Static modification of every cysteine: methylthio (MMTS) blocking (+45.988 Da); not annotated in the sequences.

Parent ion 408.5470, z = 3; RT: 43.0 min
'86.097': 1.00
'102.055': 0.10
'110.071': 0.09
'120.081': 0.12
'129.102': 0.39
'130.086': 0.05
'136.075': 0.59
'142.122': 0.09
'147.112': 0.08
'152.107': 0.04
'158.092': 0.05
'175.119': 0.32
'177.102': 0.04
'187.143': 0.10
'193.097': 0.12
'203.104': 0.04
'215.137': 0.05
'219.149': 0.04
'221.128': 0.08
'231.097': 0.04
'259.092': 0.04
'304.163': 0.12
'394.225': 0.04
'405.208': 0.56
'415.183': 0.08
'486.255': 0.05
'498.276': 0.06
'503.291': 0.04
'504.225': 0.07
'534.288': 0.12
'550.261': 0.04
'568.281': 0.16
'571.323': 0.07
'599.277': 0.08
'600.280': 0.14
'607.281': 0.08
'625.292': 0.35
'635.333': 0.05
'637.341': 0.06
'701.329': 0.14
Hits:
  VKEELGYTER (prob. 98%)
Mods: none
Chemical formula: C53H86N14O19
Theoretical neutral mass: 1222.6194 Da
Precursor error: -0.2 ppm
Matched intensity: 59%
Taxon: Saccharomyces cerevisiae
Observed mass: 1222.619 Da
Stretches of unproven order: V1-E4, G6-Y7
Marked peaks:
y1 +R 175.12
y2 +E 304.16
y3 +T 405.21
y3^2 203.10
y5 +GY 625.29
b4 486.26
y1-NH3 158.09
y4-H2O 550.26
y5-H2O 607.28
internal TE 231.10
internal EE 259.09
immonium L/I 86.10
immonium E 102.06
immonium Y 136.08

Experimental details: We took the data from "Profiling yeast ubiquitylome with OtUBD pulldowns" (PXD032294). Sample source (organism): Saccharomyces cerevisiae. Conditions of this sample: material: whole cell lysate, affinity pulldown eluate; medium: YPD; time: mid-exponential phase. Peptides were generated by digestion with trypsin. For these measurements the instrument was Q Exactive.